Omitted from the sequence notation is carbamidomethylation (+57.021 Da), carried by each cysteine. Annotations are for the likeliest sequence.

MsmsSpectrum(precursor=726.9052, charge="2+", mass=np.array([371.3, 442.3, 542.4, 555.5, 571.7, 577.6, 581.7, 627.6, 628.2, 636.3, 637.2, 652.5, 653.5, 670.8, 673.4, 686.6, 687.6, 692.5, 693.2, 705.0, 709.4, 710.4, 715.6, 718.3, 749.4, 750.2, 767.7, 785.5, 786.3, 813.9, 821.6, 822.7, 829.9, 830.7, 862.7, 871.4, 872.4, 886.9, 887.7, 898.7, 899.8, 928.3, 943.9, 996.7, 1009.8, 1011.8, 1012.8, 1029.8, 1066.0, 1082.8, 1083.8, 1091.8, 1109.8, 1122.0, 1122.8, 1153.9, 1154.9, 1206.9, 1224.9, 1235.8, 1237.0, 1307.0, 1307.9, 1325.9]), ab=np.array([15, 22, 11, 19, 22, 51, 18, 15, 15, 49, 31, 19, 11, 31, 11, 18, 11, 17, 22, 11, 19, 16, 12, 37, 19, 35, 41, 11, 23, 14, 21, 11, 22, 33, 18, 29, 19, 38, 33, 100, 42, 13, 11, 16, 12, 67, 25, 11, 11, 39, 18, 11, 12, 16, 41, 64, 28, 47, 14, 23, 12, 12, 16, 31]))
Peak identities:
y5 581.7
y6 652.5
y7 767.7
y8 898.7
y9 1011.8
y10 1082.8
y11 1153.9
y11^2 577.6
y12^2 670.8
b3 371.3
b4 442.3
b5 555.5
b6 686.6
b9 1009.8
b10 1122.8
b11 1235.8
b12 1307.0
prec-H2O^2 718.3
y6 iso1 653.5
y8 iso1 899.8
y9 iso1 1012.8
y10 iso1 1083.8
y11 iso1 1154.9
b11 iso1 1237.0
Proposed peptide: LWAAIMDAHLLAK, firm
Modified residues: none
Monoisotopic mass: 1451.7959 Da
Precursor mass error: -0.0 ppm
Backbone bonds with an ion: 12 of 12
Stretches of unproven order: none

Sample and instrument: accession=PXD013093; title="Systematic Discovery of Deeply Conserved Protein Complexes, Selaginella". The sample was obtained from Selaginella moellendorffii. Sample conditions: run type: fraction series; material: green tissue; extract: native protein extract, size exclusion chromatography; fraction: SEC fraction 30. The proteins underwent trypsin digestion. Recorded on Orbitrap Fusion Lumos. The fragment scans are low resolution (about ±0.5 m/z).